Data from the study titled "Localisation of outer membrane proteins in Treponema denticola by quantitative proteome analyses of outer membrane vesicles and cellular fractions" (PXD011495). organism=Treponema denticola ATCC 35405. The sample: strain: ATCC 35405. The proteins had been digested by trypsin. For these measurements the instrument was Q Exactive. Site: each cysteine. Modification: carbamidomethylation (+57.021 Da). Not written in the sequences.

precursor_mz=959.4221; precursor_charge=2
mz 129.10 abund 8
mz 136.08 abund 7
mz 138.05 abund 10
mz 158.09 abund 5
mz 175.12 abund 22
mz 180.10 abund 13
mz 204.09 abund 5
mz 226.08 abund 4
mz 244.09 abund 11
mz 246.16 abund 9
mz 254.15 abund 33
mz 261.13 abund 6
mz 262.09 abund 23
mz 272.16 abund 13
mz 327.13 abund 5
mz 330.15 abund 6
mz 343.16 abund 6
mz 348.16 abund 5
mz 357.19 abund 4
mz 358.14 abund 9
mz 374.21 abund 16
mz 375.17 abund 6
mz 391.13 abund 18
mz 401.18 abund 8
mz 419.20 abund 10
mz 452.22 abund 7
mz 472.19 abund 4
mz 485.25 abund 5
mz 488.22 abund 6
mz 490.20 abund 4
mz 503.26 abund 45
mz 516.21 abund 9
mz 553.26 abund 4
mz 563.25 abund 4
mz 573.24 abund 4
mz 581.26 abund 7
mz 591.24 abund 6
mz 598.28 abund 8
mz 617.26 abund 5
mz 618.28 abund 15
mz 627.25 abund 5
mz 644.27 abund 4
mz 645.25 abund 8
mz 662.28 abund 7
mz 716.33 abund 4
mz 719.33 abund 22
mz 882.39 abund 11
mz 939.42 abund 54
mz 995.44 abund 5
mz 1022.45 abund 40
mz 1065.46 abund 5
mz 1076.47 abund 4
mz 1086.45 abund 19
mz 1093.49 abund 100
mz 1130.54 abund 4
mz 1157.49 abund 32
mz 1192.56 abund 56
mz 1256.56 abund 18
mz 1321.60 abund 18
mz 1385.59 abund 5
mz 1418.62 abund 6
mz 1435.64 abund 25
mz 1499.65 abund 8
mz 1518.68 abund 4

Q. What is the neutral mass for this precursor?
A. A neutral mass of 1916.830 Da follows from (m/z − 1.00728) × 2.

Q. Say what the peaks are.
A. 175.12: y1 | 246.16: y2 | 374.21: y3 | 503.26: y4 | 618.28: y5 | 719.33: y6 | 882.39: y7 | 939.42: y8 | 1086.45: y9 | 1157.49: y10 | 1256.56: y11 | 1385.59: y12 | 1499.65: y13 | 272.16: b3 | 419.20: b4 | 662.28: b6 | 158.09: y1-NH3 | 357.19: y3-NH3 | 485.25: y4-H2O | 1022.45: y9-CH4SO | 1093.49: y10-CH4SO | 1192.56: y11-CH4SO | 1321.60: y12-CH4SO | 1435.64: y13-CH4SO | 254.15: b3-H2O | 401.18: b4-H2O | 516.21: b5-NH3 | 598.28: b6-CH4SO | 644.27: b6-H2O | 645.25: b6-NH3 | 226.08: int. NE-H2O | 244.09: int. NE | 261.13: int. LM(ox) | 262.09: int. M(ox)N | 330.15: int. SLM(ox)-H2O | 343.16: int. NEV | 348.16: int. SLM(ox) | 375.17: int. LM(ox)N | 391.13: int. M(ox)NE | 490.20: int. M(ox)NEV | 136.08: immonium Y

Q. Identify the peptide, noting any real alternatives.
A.
1) ASLM(ox)NEVAM(ox)GYTDEQAR (almost certain, 99%)

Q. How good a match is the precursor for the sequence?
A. +2.7 ppm, based on a calculated m/z of 959.4195.

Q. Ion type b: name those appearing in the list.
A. b3, b4 and b6.